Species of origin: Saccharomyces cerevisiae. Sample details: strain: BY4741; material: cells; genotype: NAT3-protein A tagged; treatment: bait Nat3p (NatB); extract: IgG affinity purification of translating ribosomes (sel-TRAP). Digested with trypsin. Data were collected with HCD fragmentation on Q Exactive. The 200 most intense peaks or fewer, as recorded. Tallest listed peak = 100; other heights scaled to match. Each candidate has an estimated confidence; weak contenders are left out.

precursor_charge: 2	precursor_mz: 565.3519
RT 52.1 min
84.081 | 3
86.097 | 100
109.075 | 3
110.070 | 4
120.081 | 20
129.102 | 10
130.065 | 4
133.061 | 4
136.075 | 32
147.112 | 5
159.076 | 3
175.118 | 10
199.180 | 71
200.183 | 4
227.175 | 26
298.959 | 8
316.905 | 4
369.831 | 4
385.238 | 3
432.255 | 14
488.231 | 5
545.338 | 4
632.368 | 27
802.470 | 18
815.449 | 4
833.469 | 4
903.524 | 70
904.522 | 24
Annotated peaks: 86.10 [imm(L/I)], 199.18 [a(2)], 903.52 [y(9)], 632.37 [y(6)], 227.18 [b(2)], 904.52 [y(9) isotope], 802.47 [y(8)], 432.26 [y(4)], 175.12 [y(1)], 200.18 [a(2) isotope], 545.34 [y(5)], 385.24 [b(4)], 159.08 [int. TG]
Suggested sequence: LITGLSIVASR [secure, 99%]
Mods: none
Molecular formula: C50H92N14O15
Theoretical neutral mass: 1128.6867 Da
Mass error: +2.3 ppm
Explained intensity: 77%
Bonds covered: 7 of 10
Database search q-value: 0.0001
Source protein: Pre-tRNA-processing protein PTA1 (PTA1, Q01329)
Protein positions: 468-478
Organism: Saccharomyces cerevisiae